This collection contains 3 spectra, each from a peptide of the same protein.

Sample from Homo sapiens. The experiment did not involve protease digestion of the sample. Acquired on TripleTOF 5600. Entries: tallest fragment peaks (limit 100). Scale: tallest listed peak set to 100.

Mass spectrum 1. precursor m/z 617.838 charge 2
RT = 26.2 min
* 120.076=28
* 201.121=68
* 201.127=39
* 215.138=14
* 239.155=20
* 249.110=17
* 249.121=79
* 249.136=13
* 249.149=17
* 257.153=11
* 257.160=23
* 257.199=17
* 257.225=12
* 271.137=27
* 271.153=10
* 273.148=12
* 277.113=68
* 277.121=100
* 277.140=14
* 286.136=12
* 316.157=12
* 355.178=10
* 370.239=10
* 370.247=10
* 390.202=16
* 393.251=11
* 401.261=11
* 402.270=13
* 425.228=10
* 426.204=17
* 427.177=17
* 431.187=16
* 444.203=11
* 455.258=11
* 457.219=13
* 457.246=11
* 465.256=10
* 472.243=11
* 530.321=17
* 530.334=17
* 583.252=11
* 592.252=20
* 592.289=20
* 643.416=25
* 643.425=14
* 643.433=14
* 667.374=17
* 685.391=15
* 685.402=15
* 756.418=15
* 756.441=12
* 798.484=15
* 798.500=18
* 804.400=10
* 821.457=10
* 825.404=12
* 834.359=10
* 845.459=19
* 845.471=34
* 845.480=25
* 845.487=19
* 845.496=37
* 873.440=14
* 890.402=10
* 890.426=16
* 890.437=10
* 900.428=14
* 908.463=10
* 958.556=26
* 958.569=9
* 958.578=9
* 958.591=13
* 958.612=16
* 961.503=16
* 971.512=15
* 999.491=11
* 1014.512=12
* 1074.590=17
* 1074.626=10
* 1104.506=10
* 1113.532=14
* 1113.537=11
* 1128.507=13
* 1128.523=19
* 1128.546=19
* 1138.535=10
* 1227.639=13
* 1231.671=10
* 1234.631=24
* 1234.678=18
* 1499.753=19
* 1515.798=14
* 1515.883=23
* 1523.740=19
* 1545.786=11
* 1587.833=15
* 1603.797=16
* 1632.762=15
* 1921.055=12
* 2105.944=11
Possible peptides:
1. FEISDIGAKIAA (almost certain, 99%)
Labelled peaks:
277.121: b2
249.121: a2
845.471: y9
958.556: y10
643.416: y7
257.160: internal-GAK
592.252: b5
1074.590: b10
530.334: y6
961.503: b9
390.202: b3
402.270: y4
257.153: y6-NH3^2
472.243: b9-H2O^2
370.247: internal-IGAK

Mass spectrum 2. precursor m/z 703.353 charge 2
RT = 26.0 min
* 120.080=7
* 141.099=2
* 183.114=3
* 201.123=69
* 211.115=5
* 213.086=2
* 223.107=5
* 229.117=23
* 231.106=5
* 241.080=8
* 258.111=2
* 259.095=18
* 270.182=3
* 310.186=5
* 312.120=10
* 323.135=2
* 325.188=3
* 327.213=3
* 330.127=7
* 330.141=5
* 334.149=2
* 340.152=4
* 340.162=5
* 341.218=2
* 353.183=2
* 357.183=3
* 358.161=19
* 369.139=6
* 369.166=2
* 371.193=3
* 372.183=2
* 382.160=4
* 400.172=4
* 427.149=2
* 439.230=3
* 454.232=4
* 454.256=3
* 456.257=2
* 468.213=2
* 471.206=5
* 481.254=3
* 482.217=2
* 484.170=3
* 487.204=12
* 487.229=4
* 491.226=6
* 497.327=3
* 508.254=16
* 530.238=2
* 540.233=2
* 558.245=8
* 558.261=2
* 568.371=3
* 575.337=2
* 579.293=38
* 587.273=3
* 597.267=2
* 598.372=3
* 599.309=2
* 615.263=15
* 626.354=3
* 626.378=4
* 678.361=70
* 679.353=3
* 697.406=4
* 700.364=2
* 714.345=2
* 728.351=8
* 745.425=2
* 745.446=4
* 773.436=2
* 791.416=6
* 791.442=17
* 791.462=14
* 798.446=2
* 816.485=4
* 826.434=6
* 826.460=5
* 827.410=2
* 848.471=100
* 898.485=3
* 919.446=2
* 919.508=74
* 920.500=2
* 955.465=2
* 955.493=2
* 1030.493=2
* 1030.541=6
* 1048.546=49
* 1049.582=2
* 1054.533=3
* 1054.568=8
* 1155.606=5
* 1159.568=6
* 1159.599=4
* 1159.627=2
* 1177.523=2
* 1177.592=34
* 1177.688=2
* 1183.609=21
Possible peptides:
1. DIEEAGIVAREFG (almost certain, 99%)
Labelled peaks:
848.471: y8
919.508: y9
678.361: y6
201.123: a2
1048.546: y10
579.293: y5
1177.592: y11
229.117: b2
1183.609: b11
358.161: b3
259.095: internal-EE
791.442: y7
508.254: y4
615.263: b6
487.204: b4
558.245: b5
728.351: b7
1054.568: b10
120.080: Imm-F
1030.541: y10-H2O
1159.568: y11-H2O
491.226: y4-NH3
1155.606: a11
223.107: y2
340.152: b3-H2O
327.213: internal-VAR
270.182: internal-GIV
371.193: internal-EAGI
587.273: a6
258.111: internal-EAG
773.436: y7-H2O
341.218: internal-AGIV
827.410: b8
456.257: internal-VARE
540.233: b5-H2O

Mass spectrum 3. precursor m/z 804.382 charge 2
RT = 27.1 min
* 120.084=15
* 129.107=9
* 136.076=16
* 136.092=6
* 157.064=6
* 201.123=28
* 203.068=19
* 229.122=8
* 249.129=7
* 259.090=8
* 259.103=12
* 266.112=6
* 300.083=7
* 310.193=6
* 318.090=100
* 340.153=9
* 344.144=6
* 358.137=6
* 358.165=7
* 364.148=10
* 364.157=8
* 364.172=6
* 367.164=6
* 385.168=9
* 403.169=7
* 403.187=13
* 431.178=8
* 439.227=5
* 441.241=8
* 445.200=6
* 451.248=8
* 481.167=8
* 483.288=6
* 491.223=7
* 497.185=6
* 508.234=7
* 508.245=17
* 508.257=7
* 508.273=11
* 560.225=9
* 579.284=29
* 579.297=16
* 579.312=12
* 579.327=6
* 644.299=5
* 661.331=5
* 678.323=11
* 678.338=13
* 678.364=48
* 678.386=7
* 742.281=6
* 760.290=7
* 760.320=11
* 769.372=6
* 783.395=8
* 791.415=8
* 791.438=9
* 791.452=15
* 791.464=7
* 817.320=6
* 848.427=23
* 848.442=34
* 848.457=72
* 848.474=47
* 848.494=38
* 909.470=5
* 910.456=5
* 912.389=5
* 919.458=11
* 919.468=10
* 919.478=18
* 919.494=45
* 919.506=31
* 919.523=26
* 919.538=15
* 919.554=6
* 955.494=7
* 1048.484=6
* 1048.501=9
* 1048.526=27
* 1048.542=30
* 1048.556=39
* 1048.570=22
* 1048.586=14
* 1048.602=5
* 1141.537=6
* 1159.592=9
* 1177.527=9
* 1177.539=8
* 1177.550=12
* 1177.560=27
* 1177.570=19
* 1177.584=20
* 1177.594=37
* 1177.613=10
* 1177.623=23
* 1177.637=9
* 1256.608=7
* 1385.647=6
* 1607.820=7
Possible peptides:
1. SDDIEEAGIVAREFG (almost certain, 99%)
Labelled peaks:
318.090: b3
848.457: y8
678.364: y6
919.494: y9
1048.542: y10
579.284: y5
1177.584: y11
203.068: b2
791.438: y7
560.225: b5
1159.592: y11-H2O
451.248: y9-H2O^2
431.178: b4
508.257: y4
491.223: y4-NH3
1256.608: b12
300.083: b3-H2O
760.290: b7
344.144: internal-DDI
1385.647: b13
817.320: b8
742.281: b7-H2O
912.389: b9-H2O
661.331: y6-NH3

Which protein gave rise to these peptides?
Cochlin (COCH, O43405).

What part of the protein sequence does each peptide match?
SDDIEEAGIVAREFG (279-293), DIEEAGIVAREFG (281-293), FEISDIGAKIAA (397-408).

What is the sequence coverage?
5%, that is 27 of 550 residues.